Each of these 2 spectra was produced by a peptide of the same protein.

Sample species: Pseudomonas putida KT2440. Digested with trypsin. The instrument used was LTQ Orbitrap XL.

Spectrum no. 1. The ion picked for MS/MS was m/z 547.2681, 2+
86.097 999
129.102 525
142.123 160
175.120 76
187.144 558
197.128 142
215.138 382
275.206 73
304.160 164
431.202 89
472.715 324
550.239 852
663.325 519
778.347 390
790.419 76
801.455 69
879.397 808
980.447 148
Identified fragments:
| m/z | ion |
|---|---|
| 86.097 | Imm-L/I |
| 175.120 | y1 |
| 187.144 | a2 |
| 197.128 | b2-H2O |
| 215.138 | b2 |
| 431.202 | y8-H2O²⁺ |
| 550.239 | y5 |
| 663.325 | y6 |
| 778.347 | y7 |
| 879.397 | y8 |
| 980.447 | y9 |
First choice: LTTDLGC(+57.02)SAR, probability 99%

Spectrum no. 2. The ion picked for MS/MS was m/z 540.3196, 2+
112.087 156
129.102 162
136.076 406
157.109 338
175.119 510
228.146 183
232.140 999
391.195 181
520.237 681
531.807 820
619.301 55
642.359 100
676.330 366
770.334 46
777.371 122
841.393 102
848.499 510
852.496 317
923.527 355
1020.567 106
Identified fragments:
| m/z | ion |
|---|---|
| 112.087 | Imm-R-NH3 |
| 157.109 | y1-H2O |
| 175.119 | y1 |
| 228.146 | b2 |
| 232.140 | y2 |
| 531.807 | parent-NH3²⁺ |
| 642.359 | y6 |
| 848.499 | b8 |
| 852.496 | y8 |
| 923.527 | y9 |
First choice: RAPLPLAEGR, probability 99%

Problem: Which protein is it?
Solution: ATP-dependent RNA helicase DeaD (deaD, Q88LR1).

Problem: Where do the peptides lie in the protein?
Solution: LTTDLGCSAR (409-418), RAPLPLAEGR (473-482).

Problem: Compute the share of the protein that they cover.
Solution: In residues: 20 of 559, or 4%.